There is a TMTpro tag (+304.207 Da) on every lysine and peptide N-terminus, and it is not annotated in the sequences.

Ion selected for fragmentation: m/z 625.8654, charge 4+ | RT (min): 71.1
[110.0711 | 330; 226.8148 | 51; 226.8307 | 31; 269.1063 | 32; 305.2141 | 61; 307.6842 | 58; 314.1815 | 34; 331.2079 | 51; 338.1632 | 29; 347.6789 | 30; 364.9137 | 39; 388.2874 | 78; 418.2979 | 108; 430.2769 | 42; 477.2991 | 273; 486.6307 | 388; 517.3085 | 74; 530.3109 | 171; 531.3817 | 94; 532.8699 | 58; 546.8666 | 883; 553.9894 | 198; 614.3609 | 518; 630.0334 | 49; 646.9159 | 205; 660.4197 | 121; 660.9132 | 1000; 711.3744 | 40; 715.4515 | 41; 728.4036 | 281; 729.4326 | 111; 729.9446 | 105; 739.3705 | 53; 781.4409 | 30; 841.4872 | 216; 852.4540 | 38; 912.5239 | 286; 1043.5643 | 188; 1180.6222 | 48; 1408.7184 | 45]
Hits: {"LIEKPMHMALNPSVGVR": 0.99}
Modified residues: only the fixed ones | Formula: C99[13C]14H192N26[15N]4O28S2 | Calculated monoisotopic mass: 2499.4315 Da | Mass error: +0.4 ppm | Bonds covered: 13 of 16 | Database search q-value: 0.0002 | Protein match: Molybdopterin oxidoreductase, iron-sulfur binding subunit (hmoA, Q6MML9) | Position in protein: 906-922 | Residues the ladder does not order: P5-M6, G15-R17
Peaks accounted for:
y3 331.2079
y4 430.2769
y5 517.3085
y6 614.3609
y6++ 307.6842
y7 728.4036
y8 841.4872
y9 912.5239
y10 1043.5643
y11 1180.6222
y13 1408.7184
b1 418.2979
b2 531.3817
b3 660.4197
b4++ 546.8666
b6++ 660.9132
b7+++ 486.6307
b8+++ 530.3109
b9+++ 553.9894
y3-NH3 314.1815
y7-NH3 711.3744
int MH 269.1063
imm. H 110.0711
tag ion 305.2141

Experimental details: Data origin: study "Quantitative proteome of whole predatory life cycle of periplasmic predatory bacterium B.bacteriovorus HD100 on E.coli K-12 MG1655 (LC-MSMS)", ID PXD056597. Source species: Bdellovibrio bacteriovorus HD100. Sample details: strain: HD100 and K-12 MG1655; material: cell pellet; genotype: wild type; medium: Ca/HEPES buffer. The proteins were cleaved with trypsin. The mass spectrometer used for acquisition was Orbitrap Fusion Lumos.